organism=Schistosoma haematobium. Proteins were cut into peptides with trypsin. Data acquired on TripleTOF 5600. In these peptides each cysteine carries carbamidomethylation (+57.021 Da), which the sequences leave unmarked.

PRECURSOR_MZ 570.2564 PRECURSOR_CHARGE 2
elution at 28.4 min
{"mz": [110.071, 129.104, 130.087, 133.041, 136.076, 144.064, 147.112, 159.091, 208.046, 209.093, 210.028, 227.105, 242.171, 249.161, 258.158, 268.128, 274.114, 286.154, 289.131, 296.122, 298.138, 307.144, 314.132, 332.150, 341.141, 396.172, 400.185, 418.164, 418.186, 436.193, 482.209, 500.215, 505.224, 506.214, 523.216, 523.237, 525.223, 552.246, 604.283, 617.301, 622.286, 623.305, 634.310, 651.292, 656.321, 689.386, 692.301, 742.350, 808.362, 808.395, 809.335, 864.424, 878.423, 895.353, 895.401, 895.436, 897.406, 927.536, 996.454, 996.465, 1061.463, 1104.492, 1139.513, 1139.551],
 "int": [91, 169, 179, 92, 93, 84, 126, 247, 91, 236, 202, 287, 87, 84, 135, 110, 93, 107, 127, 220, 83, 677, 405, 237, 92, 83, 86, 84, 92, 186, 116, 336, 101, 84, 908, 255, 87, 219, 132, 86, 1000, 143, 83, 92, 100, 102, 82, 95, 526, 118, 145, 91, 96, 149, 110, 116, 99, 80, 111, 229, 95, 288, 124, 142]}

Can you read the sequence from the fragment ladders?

The neutral mass calculated from the precursor m/z 570.2564 and charge 2+ is 1138.498 Da.

y ions, from the C-terminus, starting at water plus a proton (19.018):
y1 147.112: +128.094 = K
y2 307.144: +160.032 = C(+57.02)
y3 436.193: +129.049 = E
y4 523.216: +87.023 = S
y5 622.286: +99.070 = V
y6 808.362: +186.076 = W
y7 895.401: +87.039 = S
y8 996.454: +101.053 = T
Taking the last y ion from MH+ leaves 143.05 = T with the terminal +42.01

Starting from a proton (1.007), the b series reads from the N-terminus:
b1 144.064: +143.057 = T with the terminal +42.01
b3 332.150: +188.086 = perhaps S + T (order unknown)
b5 617.301: +285.151 = perhaps E + R, or V + W (order unknown)

The matching peptide is (+42.01)-TTSWVSECK; 1138.496 Da is its calculated mass.

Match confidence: 0.99
Annotated peaks:
- 147.112: y1
- 307.144: y2
- 436.193: y3
- 523.216: y4
- 622.286: y5
- 808.362: y6
- 895.401: y7
- 996.454: y8
- 144.064: b1
- 332.150: b3
- 617.301: b5
- 129.104: y1-H2O
- 130.087: y1-NH3
- 289.131: y2-H2O
- 604.283: y5-H2O
- 396.172: y6-NH3++
- 227.105: b2-H2O
- 314.132: b3-H2O
- 500.215: b4-H2O
- 258.158: internal WV-CO
- 286.154: internal WV
- 159.091: imm. W